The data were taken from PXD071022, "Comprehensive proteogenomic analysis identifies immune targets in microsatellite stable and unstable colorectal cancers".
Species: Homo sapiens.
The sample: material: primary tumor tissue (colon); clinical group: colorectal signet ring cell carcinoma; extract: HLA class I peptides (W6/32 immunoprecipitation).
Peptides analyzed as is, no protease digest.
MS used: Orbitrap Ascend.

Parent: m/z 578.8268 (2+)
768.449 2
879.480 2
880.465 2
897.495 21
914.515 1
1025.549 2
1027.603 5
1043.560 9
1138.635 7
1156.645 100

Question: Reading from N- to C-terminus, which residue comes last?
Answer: L/I, that is, leucine or isoleucine.

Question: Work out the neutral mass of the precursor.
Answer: Computed: 1155.639 Da. Method: (m/z − 1.00728) × 2.

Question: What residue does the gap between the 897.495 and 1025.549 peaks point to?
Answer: The difference is 128.054, which corresponds to glutamine (Q), residue mass 128.059.

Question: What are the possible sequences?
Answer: ELRRQVDQL
Confidence: firm, 99%
Next best: nothing close

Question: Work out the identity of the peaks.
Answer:
879.480,b(7)-H2O
880.465,b(7)-NH3
897.495,b(7)
914.515,y(7)
1025.549,b(8)
1027.603,y(8)
1156.645,precursor

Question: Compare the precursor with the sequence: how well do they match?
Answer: Theoretical m/z = 578.8253, thus error = +2.6 ppm.

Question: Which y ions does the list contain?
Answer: y7 and y8.

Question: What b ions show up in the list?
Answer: b7 and b8.

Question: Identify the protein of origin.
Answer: Vimentin (VIM, P08670), residues 156 to 164.